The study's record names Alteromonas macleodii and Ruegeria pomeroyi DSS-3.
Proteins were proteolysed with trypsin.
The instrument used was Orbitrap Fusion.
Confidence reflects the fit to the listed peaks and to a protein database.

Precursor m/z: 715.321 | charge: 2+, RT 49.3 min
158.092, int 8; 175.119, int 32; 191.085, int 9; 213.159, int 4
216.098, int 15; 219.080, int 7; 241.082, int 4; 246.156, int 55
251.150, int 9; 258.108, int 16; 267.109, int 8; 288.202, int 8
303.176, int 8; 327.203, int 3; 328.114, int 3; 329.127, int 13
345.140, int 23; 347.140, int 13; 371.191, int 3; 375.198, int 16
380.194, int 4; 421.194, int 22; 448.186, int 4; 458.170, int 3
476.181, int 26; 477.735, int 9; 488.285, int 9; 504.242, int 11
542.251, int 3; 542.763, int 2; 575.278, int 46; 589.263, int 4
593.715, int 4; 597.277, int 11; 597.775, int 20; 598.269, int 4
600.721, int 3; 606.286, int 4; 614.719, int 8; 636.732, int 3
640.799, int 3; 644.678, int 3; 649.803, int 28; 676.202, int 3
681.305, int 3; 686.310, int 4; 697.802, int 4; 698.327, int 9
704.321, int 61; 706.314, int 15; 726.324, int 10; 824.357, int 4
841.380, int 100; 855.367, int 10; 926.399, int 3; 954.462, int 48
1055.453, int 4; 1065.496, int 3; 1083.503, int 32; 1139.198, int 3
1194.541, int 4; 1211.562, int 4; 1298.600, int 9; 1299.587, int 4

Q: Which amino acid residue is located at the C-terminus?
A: Arginine, R.

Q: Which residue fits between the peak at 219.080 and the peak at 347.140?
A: The residue matching the gap of 128.060 is glutamine (Q), residue mass 128.059.

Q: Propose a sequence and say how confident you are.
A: MSQELHEAEEAR
Confidence in the match: very high
Competing matches: none in contention

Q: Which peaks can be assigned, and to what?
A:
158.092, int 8 y1-NH3; 175.119, int 32 y1; 191.085, int 9 a2; 213.159, int 4 none
216.098, int 15 SQ internal; 219.080, int 7 b2; 241.082, int 4 none; 246.156, int 55 y2
251.150, int 9 LH internal; 258.108, int 16 QE internal; 267.109, int 8 HE internal; 288.202, int 8 none
303.176, int 8 none; 327.203, int 3 none; 328.114, int 3 none; 329.127, int 13 b3-H2O
345.140, int 23 SQE internal; 347.140, int 13 b3; 371.191, int 3 QEL internal; 375.198, int 16 y3
380.194, int 4 ELH internal; 421.194, int 22 y7^2; 448.186, int 4 a4; 458.170, int 3 b4-H2O
476.181, int 26 b4; 477.735, int 9 y8^2; 488.285, int 9 none; 504.242, int 11 y4
542.251, int 3 none; 542.763, int 2 none; 575.278, int 46 y5; 589.263, int 4 b5
593.715, int 4 none; 597.277, int 11 y10-H2O^2; 597.775, int 20 y10-NH3^2; 598.269, int 4 none
600.721, int 3 none; 606.286, int 4 y10^2; 614.719, int 8 none; 636.732, int 3 none
640.799, int 3 y11-H2O^2; 644.678, int 3 none; 649.803, int 28 y11^2; 676.202, int 3 none
681.305, int 3 none; 686.310, int 4 y6-H2O; 697.802, int 4 none; 698.327, int 9 a6
704.321, int 61 y6; 706.314, int 15 prec-H2O^2; 726.324, int 10 b6; 824.357, int 4 y7-NH3
841.380, int 100 y7; 855.367, int 10 b7; 926.399, int 3 b8; 954.462, int 48 y8
1055.453, int 4 b9; 1065.496, int 3 y9-H2O; 1083.503, int 32 y9; 1139.198, int 3 none
1194.541, int 4 y10-NH3; 1211.562, int 4 y10; 1298.600, int 9 y11; 1299.587, int 4 none

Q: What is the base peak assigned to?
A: That peak, m/z 841.380, is y7: the last 7 residues (HEAEEAR), charge 1+.

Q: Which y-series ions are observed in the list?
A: y1, y2, y3, y4, y5, y6, y7, y8, y9, y10 and y11.

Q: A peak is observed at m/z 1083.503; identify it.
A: m/z 1083.503 is y9: the last 9 residues (ELHEAEEAR), charge 1+.

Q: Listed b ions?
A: b2, b3, b4, b5, b6, b7, b8 and b9.